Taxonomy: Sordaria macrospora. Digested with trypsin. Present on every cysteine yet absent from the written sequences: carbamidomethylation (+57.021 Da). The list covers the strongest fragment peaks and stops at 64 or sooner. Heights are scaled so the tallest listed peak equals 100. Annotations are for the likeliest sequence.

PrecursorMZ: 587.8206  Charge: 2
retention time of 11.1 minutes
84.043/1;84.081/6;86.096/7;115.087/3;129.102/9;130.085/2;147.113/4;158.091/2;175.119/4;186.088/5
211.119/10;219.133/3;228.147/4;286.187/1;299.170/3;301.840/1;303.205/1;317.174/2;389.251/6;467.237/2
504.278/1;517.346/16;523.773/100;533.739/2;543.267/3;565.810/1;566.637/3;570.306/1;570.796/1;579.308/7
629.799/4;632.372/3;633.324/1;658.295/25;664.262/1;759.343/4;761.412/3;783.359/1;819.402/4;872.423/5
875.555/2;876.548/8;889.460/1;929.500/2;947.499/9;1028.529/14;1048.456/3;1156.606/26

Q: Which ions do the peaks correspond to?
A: y1 +K = 147.113, y4 +TLR = 517.346, y5 +D = 632.372, y6 +E = 761.412, y7 +W = 947.499, b2 +AR = 228.147, b4 +WE = 543.267, b5 +D = 658.295, b6 +T = 759.343, b7 +L = 872.423, b8 +R = 1028.529, y1-H2O = 129.102, y1-NH3 = 130.085, y2-NH3 = 286.187, b2-NH3 = 211.119, parent-NH3(2+) = 579.308, immonium E-H2O = 84.043, immonium K-NH3 = 84.081, immonium L/I = 86.096

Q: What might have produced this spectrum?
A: ARWEDTLRK
Conf.: very strong